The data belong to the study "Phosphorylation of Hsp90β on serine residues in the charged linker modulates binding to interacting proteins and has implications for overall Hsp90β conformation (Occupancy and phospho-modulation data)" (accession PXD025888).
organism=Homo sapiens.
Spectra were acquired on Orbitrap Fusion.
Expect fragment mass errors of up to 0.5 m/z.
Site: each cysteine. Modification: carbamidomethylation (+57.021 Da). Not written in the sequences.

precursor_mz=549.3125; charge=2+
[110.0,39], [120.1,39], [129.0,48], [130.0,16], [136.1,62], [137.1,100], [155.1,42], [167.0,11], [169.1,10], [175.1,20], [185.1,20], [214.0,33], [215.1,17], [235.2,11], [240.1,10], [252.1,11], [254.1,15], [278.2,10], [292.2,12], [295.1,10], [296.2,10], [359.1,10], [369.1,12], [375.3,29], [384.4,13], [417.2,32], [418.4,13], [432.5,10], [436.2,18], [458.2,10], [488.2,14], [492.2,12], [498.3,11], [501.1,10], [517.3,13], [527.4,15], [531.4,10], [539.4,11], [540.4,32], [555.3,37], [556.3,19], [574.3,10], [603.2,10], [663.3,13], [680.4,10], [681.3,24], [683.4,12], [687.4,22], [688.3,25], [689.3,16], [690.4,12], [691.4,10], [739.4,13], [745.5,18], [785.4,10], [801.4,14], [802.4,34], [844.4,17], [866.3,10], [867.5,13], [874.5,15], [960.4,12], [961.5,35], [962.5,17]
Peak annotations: y1 +K(+8) at 155.1; y2 +V at 254.1; y3 +Y at 417.2; y4 +A at 488.2; y6 +SL at 688.3; y7 +G at 745.5; y8 +E at 874.5; y9 +S at 961.5; b7 at 681.3; b8 +Y at 844.4; y1-H2O at 137.1; b7-H2O at 663.3; precursor-H2O++ at 540.4; immonium Y at 136.1; y9 M+1 at 962.5
Assignment: K(+8)SEGSLAYVK(+8) 0.99
Mods: a heavy SILAC label on K1 and a heavy SILAC label on K10
Theoretical neutral mass: 1096.6099 Da
Precursor mass error: +0.5 ppm
Matched intensity: 37%
Backbone bonds with an ion: 8 of 9
From protein: Exocyst complex component 2 (EXOC2, Q96KP1)
Protein's organism: Homo sapiens
Observed mass: 1096.610 Da
Stretches of unproven order: S5-L6